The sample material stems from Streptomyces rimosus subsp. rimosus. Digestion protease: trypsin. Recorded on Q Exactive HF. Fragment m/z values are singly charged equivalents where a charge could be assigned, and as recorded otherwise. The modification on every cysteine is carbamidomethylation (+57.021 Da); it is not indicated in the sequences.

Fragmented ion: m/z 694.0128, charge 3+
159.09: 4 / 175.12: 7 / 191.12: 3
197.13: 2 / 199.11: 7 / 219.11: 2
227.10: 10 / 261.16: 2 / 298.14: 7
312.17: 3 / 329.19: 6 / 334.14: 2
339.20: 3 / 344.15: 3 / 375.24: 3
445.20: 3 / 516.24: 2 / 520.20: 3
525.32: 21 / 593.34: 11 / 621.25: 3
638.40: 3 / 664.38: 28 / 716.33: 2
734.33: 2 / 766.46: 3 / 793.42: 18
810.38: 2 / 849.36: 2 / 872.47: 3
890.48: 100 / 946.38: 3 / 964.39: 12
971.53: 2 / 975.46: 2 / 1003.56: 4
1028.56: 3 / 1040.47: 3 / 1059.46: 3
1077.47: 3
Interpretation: FADGETLDDLLPEAFATVR
Estimated confidence: almost certain, 99%
PTMs: none | Calculated mass: 2079.0161 Da | Cleavages seen: 14 of 18 | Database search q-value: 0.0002 | Organism: Streptomyces rimosus | Order not fixed by the main ion series: F1-A2, G4-E5, F15-A16, T17-V18
Peak assignments:
y1: 175.12
a2: 191.12
PE-CO internal: 199.11
b2: 219.11
PE internal: 227.10
PEA internal: 298.14
b3: 334.14
LDD internal: 344.15
y3: 375.24
b5: 520.20
y5: 593.34
b6: 621.25
y6: 664.38
b7-H2O: 716.33
b7: 734.33
y7: 793.42
b8: 849.36
y8-H2O: 872.47
y8: 890.48
b9-H2O: 946.38
b9: 964.39
y9: 1003.56
b10-H2O: 1059.46
b10: 1077.47